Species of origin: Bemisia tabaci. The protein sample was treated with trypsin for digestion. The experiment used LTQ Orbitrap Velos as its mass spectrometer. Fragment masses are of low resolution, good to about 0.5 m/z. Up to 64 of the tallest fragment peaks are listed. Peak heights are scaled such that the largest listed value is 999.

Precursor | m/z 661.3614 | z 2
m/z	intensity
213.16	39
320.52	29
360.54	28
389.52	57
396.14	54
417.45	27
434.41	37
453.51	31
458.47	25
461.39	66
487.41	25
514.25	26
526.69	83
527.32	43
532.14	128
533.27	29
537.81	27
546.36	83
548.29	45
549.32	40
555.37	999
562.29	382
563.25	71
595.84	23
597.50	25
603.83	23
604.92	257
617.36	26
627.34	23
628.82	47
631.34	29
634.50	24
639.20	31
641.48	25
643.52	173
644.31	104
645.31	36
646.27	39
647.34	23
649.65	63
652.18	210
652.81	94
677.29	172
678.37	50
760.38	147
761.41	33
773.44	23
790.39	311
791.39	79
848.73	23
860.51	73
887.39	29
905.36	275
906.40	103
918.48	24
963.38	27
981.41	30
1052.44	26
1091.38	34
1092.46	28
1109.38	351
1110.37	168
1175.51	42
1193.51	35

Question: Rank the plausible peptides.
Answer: LVGFDLDTTGRK
ID confidence: very high, 99%

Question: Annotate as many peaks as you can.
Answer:
mz,ion
461.39,y4
562.29,y5 +T
677.29,y6 +D
790.39,y7 +L
905.36,y8 +D
1052.44,y9 +F
526.69,y9^2
1109.38,y10 +G
555.37,y10^2
604.92,y11^2 +V
213.16,b2 +LV
532.14,b5 +GFD
760.38,b7 +LD
1175.51,b11
773.44,y7-NH3
887.39,y8-H2O
546.36,y10-H2O^2
514.25,b5-H2O
627.34,b6-H2O
617.36,a6
652.18,prec-H2O^2
533.27,b5 M+1
563.25,y5 M+1
678.37,y6 M+1
761.41,b7 M+1
791.39,y7 M+1
906.40,y8 M+1
1110.37,y10 M+1

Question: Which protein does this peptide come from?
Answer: Maternal protein exuperantia (BEMITA_LOCUS10617, A0A9P0AJI7), residues 26 to 37.

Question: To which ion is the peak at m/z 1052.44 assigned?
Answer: That peak, m/z 1052.44, is y9: the last 9 residues (FDLDTTGRK), charge 1+.

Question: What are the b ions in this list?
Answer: b2, b5, b7 and b11.

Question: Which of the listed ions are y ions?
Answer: y4, y5, y6, y7, y8, y9, y10 and y11.